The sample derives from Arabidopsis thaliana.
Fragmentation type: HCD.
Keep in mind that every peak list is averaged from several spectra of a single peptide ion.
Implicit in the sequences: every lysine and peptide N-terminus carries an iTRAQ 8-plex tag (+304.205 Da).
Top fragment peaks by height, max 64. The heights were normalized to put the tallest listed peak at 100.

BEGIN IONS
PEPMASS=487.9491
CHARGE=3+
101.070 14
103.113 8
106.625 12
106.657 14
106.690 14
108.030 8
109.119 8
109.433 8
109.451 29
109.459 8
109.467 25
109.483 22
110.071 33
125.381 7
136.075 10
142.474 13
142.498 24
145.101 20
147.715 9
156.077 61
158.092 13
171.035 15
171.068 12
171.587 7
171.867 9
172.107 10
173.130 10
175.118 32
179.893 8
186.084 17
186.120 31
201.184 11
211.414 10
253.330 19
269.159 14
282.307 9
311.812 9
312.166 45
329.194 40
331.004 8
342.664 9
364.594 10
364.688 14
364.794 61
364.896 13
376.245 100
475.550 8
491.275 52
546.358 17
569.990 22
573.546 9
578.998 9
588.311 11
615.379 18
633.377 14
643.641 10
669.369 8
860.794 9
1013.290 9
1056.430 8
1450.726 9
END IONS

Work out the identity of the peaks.
y1 +R at 175.118, y3 +PG at 329.194, y6 +GTT at 588.311, b1 +A at 376.245, b3 +LG at 546.358, b4 +S at 633.377, y1-NH3 at 158.092, y3-NH3 at 312.166, b4-H2O at 615.379, internal GAG at 186.084

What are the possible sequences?
ALGSIGAGTTPGR (confident, 99%)